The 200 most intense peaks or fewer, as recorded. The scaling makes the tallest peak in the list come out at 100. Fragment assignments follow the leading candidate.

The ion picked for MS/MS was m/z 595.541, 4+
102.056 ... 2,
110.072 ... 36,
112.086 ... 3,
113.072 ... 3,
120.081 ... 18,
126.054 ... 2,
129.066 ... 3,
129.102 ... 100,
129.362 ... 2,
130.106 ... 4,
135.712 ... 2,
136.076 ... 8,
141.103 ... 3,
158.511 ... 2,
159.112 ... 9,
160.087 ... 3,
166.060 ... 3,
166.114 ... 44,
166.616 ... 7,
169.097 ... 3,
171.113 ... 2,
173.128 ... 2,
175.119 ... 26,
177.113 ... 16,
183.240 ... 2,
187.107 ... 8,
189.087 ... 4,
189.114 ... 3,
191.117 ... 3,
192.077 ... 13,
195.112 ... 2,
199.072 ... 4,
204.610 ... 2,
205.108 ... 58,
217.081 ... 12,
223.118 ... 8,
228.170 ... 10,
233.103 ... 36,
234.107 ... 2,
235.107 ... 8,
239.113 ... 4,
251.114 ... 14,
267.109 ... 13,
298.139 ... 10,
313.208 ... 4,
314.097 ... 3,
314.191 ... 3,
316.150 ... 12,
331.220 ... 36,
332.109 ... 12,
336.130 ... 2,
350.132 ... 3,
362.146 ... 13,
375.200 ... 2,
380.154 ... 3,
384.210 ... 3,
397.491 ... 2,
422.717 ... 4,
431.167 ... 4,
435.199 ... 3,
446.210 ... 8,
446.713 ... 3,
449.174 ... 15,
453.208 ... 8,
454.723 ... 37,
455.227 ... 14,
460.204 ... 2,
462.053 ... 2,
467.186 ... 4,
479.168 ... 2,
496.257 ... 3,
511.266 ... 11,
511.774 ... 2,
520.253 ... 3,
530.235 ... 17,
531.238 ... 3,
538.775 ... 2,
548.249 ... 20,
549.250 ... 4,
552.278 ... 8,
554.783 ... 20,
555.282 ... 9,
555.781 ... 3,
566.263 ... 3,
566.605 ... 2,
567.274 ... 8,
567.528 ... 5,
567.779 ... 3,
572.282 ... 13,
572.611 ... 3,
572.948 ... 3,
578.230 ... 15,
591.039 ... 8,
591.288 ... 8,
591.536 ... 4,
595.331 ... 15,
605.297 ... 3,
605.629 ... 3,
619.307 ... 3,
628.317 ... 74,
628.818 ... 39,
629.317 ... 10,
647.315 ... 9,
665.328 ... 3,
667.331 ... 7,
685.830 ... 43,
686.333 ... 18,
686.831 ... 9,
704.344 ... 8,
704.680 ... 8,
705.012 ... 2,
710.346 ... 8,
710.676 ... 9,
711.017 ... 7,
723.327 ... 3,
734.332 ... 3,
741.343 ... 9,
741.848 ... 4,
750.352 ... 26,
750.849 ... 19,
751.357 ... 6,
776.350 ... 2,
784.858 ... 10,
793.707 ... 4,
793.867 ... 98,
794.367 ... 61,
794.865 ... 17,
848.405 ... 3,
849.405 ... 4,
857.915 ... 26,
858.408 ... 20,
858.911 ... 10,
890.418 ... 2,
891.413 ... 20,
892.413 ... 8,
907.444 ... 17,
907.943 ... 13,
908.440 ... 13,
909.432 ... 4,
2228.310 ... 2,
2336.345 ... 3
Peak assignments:
175.119: y1
331.220: y2
166.114: y2^2
454.723: y7^2
511.266: y8^2
554.783: y9^2
628.317: y10^2
685.830: y11^2
750.352: y12^2
793.867: y13^2
857.915: y14^2
572.282: y14^3
907.444: y15^2
605.297: y15^3
667.331: y17^3
710.346: y18^3
251.114: b2
380.154: b3
467.186: b4
566.263: b5
665.328: b6
313.208: y2-18
314.191: y2-17
723.327: y5-17
890.418: y7-18
891.413: y7-17
446.210: y7-17^2
619.307: y10-18^2
741.343: y12-18^2
784.858: y13-18^2
849.405: y14-17^2
233.103: b2-18
362.146: b3-18
449.174: b4-18
548.249: b5-18
647.315: b6-18
223.118: a2
591.039: precursor-18^4
591.288: precursor-17^4
141.103: internal PA-28
159.112: internal SV-28
169.097: internal PA
187.107: internal SV
189.087: internal ES-28
199.072: internal ES-18
217.081: internal ES
228.170: internal VK
235.107: internal FS
239.113: internal HE-28
267.109: internal HE
298.139: internal ESV-18
314.097: internal SED-18
316.150: internal ESV
332.109: internal SED
350.132: internal DFS
453.208: internal HESV
460.204: internal KSED
578.230: internal PAYMD
734.332: internal PAYMDR
102.056: imm. E
110.072: imm. H
112.086: imm. R-17
120.081: imm. F
136.076: imm. Y
166.616: y2^2 isotope
234.107: b2-18 isotope
446.713: y7-17^2 isotope
455.227: y7^2 isotope
549.250: b5-18 isotope
555.282: y9^2 isotope
555.781: y9^2 2nd isotope
591.536: precursor-17^4 isotope
605.629: y15^3 isotope
628.818: y10^2 isotope
629.317: y10^2 2nd isotope
686.333: y11^2 isotope
686.831: y11^2 2nd isotope
710.676: y18^3 isotope
711.017: y18^3 2nd isotope
741.848: y12-18^2 isotope
750.849: y12^2 isotope
751.357: y12^2 2nd isotope
794.367: y13^2 isotope
794.865: y13^2 2nd isotope
892.413: y7-17 isotope
907.943: y15^2 isotope
908.440: y15^2 2nd isotope
Peptide: (ac)-AHESVVKSEDFSLPAYMDRR, 80%
Observed mass: 2378.135 Da

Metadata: The biological source of the sample is Homo sapiens. Sample details: run type: fraction series; material: kidney cortex biopsy, pooled; fraction: gel slice 22. The proteins were cleaved with trypsin. What were the spectra measured on? Q Exactive HF.